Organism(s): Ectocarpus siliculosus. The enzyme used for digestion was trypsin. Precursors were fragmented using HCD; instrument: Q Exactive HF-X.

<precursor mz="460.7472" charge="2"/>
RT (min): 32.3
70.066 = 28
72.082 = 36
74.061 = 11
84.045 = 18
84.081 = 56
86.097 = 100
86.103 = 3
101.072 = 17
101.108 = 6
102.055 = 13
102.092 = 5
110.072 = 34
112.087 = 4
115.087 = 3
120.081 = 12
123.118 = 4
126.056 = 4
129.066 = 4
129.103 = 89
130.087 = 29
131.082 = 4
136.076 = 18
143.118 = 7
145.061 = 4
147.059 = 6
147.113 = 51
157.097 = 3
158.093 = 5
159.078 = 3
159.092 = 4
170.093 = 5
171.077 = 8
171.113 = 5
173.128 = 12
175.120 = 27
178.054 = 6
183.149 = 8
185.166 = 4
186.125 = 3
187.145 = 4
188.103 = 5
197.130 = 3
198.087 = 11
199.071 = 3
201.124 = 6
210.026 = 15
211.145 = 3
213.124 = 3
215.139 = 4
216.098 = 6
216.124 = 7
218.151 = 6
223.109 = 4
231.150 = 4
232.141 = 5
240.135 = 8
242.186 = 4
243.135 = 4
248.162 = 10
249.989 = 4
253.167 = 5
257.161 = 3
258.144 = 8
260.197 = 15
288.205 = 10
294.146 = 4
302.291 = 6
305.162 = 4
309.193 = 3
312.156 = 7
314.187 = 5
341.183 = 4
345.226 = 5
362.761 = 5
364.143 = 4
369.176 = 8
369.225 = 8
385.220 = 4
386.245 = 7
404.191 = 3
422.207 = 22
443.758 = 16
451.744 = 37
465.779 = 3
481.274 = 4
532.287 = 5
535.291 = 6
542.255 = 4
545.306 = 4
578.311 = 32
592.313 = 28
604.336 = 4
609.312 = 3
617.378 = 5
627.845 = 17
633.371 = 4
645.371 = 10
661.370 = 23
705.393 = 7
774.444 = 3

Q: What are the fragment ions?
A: imm T (74.061); imm Q-17 (84.045); imm K-17 (84.081); imm L/I (86.097); a1 (101.072); imm K (101.108); y1-18 (129.103); y1-17 (130.087); y1 (147.113); a2 (188.103); b2-18 (198.087); b2-17 (199.071); b2 (216.098); internal SLG-18 (240.135); y2 (248.162); internal SLG (258.144); b3-17 (312.156); b4-17 (369.176); y3 (422.207); precursor-18(2+) (451.744); b5-18 (481.274); y4 (535.291); y5 (592.313); y6 (705.393)

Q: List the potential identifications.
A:
#1 QSLGLC(+71.04)TK - 90%